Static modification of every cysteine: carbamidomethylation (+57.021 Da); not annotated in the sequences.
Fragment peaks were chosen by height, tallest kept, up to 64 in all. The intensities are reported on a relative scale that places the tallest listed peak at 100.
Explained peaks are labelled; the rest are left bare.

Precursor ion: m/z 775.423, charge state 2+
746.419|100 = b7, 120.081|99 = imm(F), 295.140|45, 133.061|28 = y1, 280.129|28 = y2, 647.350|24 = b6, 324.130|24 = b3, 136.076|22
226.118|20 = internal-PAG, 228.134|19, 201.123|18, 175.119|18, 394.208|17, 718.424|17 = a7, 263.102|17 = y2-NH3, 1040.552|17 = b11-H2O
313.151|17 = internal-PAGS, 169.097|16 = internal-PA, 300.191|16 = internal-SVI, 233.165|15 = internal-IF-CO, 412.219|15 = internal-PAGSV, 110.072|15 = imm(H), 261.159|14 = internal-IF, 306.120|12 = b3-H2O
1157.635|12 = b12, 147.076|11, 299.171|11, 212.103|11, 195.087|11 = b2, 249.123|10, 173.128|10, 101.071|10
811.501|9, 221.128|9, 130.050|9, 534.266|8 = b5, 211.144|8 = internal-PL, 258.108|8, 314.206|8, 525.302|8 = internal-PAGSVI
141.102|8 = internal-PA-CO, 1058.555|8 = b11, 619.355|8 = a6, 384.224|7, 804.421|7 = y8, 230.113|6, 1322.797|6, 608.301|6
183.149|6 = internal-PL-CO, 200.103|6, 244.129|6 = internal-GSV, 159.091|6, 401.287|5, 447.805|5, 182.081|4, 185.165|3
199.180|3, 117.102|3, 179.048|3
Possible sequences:
* HGEPLLVPAGSVIFN, 99%
PTMs: none
Share of listed intensity explained: 65%
Cleavages seen: 9 of 14
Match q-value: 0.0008
Taxon: Synechococcus elongatus
Precursor neutral mass: 1548.831 Da

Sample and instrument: The sample originates from Synechococcus elongatus PCC 7942 = FACHB-805. Conditions of this sample: strain: PCC 7942; material: isolated thylakoid membranes; genotype: wild type; medium: BG11; treatment: growth light (40 µmol photons m-2 s-1); time: 14 days. Digestion protease: trypsin. Instrument: Q Exactive.